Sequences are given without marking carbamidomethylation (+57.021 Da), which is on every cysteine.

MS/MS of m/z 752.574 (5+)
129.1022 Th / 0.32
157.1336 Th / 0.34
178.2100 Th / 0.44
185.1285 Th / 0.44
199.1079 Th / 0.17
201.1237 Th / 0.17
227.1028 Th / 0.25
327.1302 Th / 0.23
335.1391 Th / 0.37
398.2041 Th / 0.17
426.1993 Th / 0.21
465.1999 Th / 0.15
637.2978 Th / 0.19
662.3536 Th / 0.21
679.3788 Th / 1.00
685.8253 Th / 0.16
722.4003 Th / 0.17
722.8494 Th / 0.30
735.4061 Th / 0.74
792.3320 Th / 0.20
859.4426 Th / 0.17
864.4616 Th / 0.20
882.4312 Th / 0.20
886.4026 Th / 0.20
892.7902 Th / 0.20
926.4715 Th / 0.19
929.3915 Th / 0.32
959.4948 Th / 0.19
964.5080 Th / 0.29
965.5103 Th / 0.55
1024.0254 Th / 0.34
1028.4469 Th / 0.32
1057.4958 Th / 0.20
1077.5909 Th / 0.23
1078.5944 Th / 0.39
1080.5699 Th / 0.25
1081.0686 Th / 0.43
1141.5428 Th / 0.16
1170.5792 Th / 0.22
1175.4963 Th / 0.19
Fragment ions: no ion series assigned
Peptide: no peptide assigned
Precursor neutral mass: 3757.834 Da

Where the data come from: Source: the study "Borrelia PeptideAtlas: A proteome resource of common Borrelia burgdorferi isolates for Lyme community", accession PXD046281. The material is from Borreliella burgdorferi. Sample conditions: run type: fraction series; strain: B31-5A4; extract: total proteome, high pH reversed-phase fractionation; fraction: fraction 1.